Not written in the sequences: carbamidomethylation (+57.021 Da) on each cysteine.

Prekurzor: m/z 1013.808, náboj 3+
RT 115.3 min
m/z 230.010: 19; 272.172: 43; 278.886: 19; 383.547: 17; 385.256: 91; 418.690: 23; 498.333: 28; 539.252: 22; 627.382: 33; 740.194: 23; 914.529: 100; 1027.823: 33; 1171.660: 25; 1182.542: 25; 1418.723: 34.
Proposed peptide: DSSQESQSGTVSDAELSCSGISSLEILPR - 90%
Matched intensity: 66%
Protein match: Deoxynucleotidyltransferase terminal-interacting protein 2 (Dnttip2, Q8R2M2)
Residues: 162-190
Taxon: Mus musculus
Observed mass: 3038.402 Da
Fragment assignments: y2 at 272.17; y3 at 385.26; y4 at 498.33; y5 at 627.38; y8 at 914.53; y11 at 1171.66; y13 at 1418.72

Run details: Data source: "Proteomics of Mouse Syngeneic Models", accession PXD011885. Species of origin: Mus musculus. Sample conditions: strain: 4T1; tumor type: breast cancer; extract: membrane-enriched fraction. Protein cleavage by trypsin. Spectra were acquired by HCD fragmentation; the instrument was Q Exactive.